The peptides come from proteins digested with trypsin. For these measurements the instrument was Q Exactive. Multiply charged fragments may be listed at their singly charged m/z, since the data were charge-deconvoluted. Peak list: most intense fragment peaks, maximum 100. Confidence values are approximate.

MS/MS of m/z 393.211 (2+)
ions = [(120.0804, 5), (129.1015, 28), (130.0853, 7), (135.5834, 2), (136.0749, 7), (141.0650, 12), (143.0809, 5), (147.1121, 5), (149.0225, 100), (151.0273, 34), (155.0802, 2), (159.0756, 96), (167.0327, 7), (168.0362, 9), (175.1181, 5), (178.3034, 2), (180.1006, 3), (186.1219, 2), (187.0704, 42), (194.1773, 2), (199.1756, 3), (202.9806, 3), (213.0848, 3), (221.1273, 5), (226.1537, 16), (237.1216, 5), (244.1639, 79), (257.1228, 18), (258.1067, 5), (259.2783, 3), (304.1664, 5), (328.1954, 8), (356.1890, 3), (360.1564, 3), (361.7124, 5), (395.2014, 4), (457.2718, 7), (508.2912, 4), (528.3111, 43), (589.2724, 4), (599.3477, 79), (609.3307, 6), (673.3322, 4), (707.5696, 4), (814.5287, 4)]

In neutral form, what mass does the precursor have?
It comes to 784.407 Da, via (m/z − 1.00728) × 2.

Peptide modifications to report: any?
No reportable modification.

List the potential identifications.
DAAANVPK
Estimated confidence: secure, 98%

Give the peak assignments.
m/z 159.0756: a2+
m/z 244.1639: y2+
m/z 599.3477: y6+
m/z 528.3111: y5+
m/z 187.0704: b2+
m/z 129.1015: y1-H2O+
m/z 257.1228: int AAN
m/z 226.1537: y2-H2O+
m/z 130.0853: y1-NH3+
m/z 457.2718: y4+
m/z 258.1067: b3+
m/z 143.0809: int AA
m/z 147.1121: y1+
m/z 356.1890: int AANV